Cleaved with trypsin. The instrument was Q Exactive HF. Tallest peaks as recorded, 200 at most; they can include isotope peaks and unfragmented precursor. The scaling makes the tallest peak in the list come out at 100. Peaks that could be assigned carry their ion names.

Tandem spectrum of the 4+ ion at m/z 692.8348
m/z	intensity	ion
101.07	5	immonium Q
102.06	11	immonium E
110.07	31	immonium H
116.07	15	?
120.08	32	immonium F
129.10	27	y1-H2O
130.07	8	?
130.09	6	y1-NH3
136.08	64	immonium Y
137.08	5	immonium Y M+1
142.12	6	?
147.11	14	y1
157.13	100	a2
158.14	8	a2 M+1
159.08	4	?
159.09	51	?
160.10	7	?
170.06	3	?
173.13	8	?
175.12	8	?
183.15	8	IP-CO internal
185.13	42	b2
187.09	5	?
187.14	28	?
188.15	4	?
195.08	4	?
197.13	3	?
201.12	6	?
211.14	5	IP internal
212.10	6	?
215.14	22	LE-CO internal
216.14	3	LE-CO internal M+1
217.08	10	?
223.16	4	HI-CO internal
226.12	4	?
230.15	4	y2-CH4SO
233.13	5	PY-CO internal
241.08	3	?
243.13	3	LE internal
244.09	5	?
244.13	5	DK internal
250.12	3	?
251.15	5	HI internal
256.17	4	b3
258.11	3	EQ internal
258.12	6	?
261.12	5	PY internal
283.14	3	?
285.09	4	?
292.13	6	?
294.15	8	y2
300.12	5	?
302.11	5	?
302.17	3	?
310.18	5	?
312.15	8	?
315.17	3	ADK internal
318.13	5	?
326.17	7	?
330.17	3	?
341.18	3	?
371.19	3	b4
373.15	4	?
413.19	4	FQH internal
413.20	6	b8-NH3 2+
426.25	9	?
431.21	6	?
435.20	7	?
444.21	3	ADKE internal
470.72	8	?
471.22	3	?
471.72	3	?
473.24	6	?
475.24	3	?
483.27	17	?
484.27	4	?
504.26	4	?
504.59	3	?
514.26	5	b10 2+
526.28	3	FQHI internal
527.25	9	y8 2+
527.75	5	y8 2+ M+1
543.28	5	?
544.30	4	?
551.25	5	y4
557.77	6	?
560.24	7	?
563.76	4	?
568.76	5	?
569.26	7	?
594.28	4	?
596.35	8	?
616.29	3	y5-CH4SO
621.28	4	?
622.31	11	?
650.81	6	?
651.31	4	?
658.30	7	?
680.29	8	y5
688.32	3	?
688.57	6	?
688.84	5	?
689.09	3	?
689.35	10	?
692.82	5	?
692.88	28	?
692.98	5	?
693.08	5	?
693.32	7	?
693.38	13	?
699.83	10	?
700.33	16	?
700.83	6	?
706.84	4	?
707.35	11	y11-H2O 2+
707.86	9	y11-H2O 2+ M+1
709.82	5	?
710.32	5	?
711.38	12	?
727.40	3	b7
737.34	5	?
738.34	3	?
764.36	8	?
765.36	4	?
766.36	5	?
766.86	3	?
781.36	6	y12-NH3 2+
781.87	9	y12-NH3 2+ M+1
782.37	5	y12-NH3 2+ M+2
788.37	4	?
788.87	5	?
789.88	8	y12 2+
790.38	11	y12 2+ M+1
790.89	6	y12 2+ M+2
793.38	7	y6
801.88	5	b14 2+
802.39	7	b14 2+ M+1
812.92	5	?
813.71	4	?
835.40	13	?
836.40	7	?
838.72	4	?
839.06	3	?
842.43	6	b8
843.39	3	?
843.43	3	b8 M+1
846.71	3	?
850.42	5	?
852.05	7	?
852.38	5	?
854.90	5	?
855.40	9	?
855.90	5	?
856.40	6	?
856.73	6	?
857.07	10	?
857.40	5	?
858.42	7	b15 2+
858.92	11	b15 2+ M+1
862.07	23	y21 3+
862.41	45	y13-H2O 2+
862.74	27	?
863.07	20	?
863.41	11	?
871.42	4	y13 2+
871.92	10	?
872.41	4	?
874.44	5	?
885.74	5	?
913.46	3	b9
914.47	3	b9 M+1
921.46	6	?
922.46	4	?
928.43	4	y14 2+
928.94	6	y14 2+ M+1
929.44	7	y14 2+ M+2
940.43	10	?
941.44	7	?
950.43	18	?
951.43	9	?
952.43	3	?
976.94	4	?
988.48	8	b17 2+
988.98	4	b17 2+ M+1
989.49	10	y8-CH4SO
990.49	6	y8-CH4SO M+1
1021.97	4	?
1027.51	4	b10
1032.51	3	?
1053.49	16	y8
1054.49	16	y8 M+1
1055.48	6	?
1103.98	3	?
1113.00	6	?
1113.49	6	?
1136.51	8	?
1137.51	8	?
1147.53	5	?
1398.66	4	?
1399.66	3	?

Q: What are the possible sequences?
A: ALADKEVDANYFQHIPYLEQEM[+15.9949]K (confidence 0.99)

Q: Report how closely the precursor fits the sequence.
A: Taking 692.8364 as the calculated m/z, the error equals -2.3 ppm.

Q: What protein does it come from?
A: Methionine-binding lipoprotein MetQ (metQ, O32167), residues 74 to 96.